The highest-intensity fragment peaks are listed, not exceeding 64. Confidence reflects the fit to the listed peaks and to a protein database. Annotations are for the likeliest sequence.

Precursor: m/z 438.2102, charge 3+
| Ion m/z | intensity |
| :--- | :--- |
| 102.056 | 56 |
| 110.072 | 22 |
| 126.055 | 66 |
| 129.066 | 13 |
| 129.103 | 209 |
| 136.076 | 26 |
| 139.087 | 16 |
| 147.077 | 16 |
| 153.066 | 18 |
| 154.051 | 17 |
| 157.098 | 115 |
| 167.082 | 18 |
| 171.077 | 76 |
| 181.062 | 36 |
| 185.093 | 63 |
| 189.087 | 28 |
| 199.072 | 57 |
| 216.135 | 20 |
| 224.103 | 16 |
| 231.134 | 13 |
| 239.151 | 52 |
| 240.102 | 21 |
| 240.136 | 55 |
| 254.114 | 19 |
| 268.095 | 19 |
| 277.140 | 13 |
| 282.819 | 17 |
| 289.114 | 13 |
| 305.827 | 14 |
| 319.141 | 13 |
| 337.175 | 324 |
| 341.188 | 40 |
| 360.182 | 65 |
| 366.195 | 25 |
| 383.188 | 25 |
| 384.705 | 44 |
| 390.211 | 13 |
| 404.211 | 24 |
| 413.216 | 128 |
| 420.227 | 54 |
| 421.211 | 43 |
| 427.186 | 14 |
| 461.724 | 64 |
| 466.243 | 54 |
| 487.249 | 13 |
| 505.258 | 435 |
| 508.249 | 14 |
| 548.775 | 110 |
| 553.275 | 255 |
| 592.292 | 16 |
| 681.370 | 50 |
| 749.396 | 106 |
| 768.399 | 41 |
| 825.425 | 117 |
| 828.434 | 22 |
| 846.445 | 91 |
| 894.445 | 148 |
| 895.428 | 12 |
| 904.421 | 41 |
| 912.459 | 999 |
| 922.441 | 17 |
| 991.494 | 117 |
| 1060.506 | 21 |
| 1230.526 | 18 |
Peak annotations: 466.243 [y3 +QRY], 553.275 [y4 +S], 277.140 [y4^2+], 681.370 [y5 +K], 341.188 [y5^2+], 768.399 [y6 +S], 384.705 [y6^2+], 825.425 [y7 +G], 413.216 [y7^2+], 912.459 [y8 +S], 505.258 [y9^2+ +P], 337.175 [y9^3+], 548.775 [y10^2+ +S], 592.292 [y11^2+ +S], 404.211 [y7-H2O^2+], 894.445 [y8-H2O], 895.428 [y8-NH3], 991.494 [y9-H2O], 199.072 [b2-H2O], 102.056 [a1], 189.087 [a2], 157.098 [int. SP-CO], 167.082 [int. SP-H2O], 185.093 [int. SP], 216.135 [int. SK], 136.076 [imm Y]
Assignment: ESSPSGSKSQRY
Match confidence: confident, 99%
Elemental formula: C53H85N17O22; Calculated mass: 1311.6055 Da; Neutral mass: 1311.609 Da; Residues whose order the peaks leave open: Q10-Y12

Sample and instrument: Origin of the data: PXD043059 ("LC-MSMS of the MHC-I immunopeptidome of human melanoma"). Sample organism: Homo sapiens. The sample: extract: MHC class I immunoprecipitated peptides. The peptides were not produced by a protease digestion step. Measurements were performed with orbitrap as the instrument.